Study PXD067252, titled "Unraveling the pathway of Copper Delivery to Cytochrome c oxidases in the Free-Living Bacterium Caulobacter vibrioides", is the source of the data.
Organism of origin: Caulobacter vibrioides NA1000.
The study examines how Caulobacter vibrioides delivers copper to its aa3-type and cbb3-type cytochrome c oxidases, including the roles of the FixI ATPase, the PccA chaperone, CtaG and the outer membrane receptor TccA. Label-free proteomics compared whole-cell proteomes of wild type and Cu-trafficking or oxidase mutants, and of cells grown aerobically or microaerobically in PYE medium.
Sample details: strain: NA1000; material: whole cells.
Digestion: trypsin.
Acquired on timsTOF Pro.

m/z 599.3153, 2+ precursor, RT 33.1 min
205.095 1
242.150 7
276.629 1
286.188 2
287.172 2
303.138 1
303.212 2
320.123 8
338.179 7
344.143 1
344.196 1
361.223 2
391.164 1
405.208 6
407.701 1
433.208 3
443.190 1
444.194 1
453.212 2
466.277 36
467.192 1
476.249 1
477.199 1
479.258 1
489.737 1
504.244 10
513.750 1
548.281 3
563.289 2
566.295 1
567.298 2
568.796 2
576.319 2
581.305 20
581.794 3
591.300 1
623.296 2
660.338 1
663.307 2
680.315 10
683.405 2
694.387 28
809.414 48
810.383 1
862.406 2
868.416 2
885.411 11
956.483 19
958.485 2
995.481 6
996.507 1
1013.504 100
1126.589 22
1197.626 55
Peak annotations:
303.212 y2 +RK
466.277 y3 +Y
581.305 y4 +D
694.387 y5 +I
809.414 y6 +D
405.208 y6²⁺
956.483 y7 +F
1013.504 y8 +G
1126.589 y9 +L
242.150 b3 +ALG
504.244 b5 +FD
286.188 y2-NH3
563.289 y4-H2O
476.249 a5
1197.626 precursor
205.095 int GF
320.123 int GFD
344.143 int DID
433.208 int LGFD
548.281 int IDYR
Likeliest peptide: ALGFDIDYRK - 99%
Molecular formula: C55H84N14O16 | Precursor error: -2.4 ppm | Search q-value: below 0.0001 | From protein: NYN domain protein (CCNA_01619, A0A0H3C8E5) | Residues: 24-33 | Observed mass: 1196.616 Da | Order not fixed by the main ion series: R9-K10